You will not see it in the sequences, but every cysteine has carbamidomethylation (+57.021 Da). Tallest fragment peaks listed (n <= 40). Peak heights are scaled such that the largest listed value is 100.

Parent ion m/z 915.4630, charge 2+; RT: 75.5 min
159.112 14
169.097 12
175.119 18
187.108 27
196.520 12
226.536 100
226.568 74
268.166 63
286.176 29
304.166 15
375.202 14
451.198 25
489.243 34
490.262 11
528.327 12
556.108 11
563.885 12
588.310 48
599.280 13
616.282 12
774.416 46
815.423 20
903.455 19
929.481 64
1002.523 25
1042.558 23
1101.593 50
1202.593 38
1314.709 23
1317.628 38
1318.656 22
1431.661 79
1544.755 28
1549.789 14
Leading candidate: VSVLNDCLNNIVNAER - very high
Theoretical neutral mass: 1828.9101 Da
Explained intensity: 52%
Observed mass: 1828.911 Da
Residues the ladder does not order: V1-S2, N9-I11
Annotated peaks: a2 (159.112) | b2-H2O (169.097) | y1 (175.119) | b2 (187.108) | b3-H2O (268.166) | b3 (286.176) | y2 (304.166) | y3 (375.202) | y4 (489.243) | y5 (588.310) | y8 (929.481) | y9 (1042.558) | y10 (1202.593) | y11 (1317.628) | y12 (1431.661) | y13 (1544.755)

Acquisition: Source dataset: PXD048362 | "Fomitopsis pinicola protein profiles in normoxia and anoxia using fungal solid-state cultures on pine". Organism: Fomitopsis pinicola. Proteolysis: trypsin. The data come from Orbitrap Exploris 480.